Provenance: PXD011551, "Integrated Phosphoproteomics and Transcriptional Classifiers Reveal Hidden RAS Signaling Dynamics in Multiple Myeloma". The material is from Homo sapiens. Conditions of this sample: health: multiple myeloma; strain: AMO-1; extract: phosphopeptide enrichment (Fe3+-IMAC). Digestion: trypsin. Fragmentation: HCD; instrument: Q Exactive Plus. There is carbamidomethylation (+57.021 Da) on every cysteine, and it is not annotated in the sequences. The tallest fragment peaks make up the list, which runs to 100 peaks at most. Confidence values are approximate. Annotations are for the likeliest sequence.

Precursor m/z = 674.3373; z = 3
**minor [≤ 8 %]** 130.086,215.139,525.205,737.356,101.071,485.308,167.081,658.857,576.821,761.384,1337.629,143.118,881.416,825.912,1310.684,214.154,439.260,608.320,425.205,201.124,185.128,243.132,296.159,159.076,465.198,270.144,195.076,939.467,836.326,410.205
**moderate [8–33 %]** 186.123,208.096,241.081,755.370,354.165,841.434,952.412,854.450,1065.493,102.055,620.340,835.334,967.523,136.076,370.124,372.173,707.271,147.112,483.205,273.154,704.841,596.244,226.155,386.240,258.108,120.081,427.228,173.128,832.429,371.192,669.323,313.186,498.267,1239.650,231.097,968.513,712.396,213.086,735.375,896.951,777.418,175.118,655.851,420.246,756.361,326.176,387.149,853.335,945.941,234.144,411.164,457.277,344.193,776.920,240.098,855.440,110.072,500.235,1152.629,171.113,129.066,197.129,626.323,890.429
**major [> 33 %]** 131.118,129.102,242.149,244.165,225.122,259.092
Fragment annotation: 101.07: Q immonium; 102.06: E immonium; 129.10: y1-H2O; 130.09: y1-NH3; 147.11: y1; 159.08: int. AS; 185.13: int. LA; 186.12: int. GK; 214.15: a2; 215.14: int. EL-CO; 225.12: b2-NH3; 226.16: y2-H2O; 231.10: int. EE-CO; 240.10: int. QE-H2O; 241.08: int. EE-H2O; 242.15: b2; 243.13: int. EL; 244.17: y2; 258.11: int. QE; 259.09: int. EE; 273.15: int. SGK; 313.19: y3-H3PO4; 344.19: int. ASGK; 354.17: b3-NH3; 371.19: b3; 372.17: int. EEL; 386.24: int. SGKL; 387.15: int. QEE; 411.16: y3; 427.23: y4-H3PO4; 483.21: b4-NH3; 498.27: y5-H3PO4; 500.24: b4; 525.21: y4; 576.82: y11-H3PO4++; 596.24: y5; 620.34: y12-H3PO4++; 626.32: y6-H3PO4; 655.85: y13-H3PO4++; 669.32: y12++; 704.84: y13++; 707.27: y6-NH3; 712.40: y14-H3PO4++; 755.37: y7-H3PO4; 761.38: y14++; 776.92: y15-H3PO4++; 777.42: y15-H3PO4++ isotope; 825.91: y15++; 835.33: y7-H2O; 836.33: y7-NH3; 841.43: y16-H3PO4++; 853.34: y7; 881.42: y16-H2O++; 890.43: y16++; 939.47: b9-NH3; 945.94: y17-NH3++; 952.41: y8; 967.52: y9-H3PO4; 1065.49: y9; 1152.63: y11-H3PO4; 1239.65: y12-H3PO4; 1310.68: y13-H3PO4; 1337.63: y12
Rank 1: LQEELASGKLVEQANS[Phospho]PK 99%
Modified residues: phosphorylation on S16; Explained intensity: 70%; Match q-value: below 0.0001; From protein: Pre-mRNA-splicing factor SLU7 (SLU7, O95391); Precursor neutral mass: 2019.990 Da